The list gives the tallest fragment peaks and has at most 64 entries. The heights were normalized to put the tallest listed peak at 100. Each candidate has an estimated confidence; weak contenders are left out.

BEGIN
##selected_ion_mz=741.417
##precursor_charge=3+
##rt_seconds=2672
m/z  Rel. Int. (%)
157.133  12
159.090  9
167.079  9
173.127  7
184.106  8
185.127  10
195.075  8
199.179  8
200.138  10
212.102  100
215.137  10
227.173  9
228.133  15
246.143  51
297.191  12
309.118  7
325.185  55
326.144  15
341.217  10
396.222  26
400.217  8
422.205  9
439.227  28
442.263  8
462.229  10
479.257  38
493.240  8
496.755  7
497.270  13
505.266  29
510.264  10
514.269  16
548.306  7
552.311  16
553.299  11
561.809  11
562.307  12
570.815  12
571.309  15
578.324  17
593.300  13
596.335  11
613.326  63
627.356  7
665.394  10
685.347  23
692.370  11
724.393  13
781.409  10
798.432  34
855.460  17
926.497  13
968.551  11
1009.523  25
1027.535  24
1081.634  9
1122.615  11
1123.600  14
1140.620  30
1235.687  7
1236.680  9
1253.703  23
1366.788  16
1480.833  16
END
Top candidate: ALKEENIQTLLINPNIATVQ [99%]
Molecular formula: C98H168N26O32 | Explained intensity: 71% | Bonds covered: 12 of 19 | Species: Homo sapiens | Measured neutral mass: 2221.229 Da | Cleavage: one end was not made by the enzyme | Residues the ladder does not order: A1-L2, K3-E4, P14-T18, V19-Q20
Interpreted peaks:
246.143 y2
185.127 b2
442.263 b4
571.309 b5
685.347 b6
798.432 b7
926.497 b8
1027.535 b9
514.269 b9 2+
1140.620 b10
570.815 b10 2+
1253.703 b11
627.356 b11 2+
1366.788 b12
1480.833 b13
228.133 y2-H2O
400.217 y4-H2O
724.393 y7-H2O
553.299 b5-H2O
781.409 b7-NH3
1009.523 b9-H2O
505.266 b9-H2O 2+
1122.615 b10-H2O
1123.600 b10-NH3
561.809 b10-H2O 2+
562.307 b10-NH3 2+
1235.687 b11-H2O
1236.680 b11-NH3
157.133 a2
184.106 NP-CO internal
199.179 LL-CO internal
212.102 NP internal
215.137 TL internal
227.173 LL internal
325.185 INP internal
326.144 NPN internal
341.217 LIN internal
396.222 PNIA internal
439.227 INPN internal
497.270 PNIAT internal
596.335 PNIATV internal

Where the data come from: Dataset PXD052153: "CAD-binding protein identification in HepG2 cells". Sample source (organism): Homo sapiens. Proteins were subjected to digestion with trypsin. Instrument = Q Exactive; fragmentation = HCD.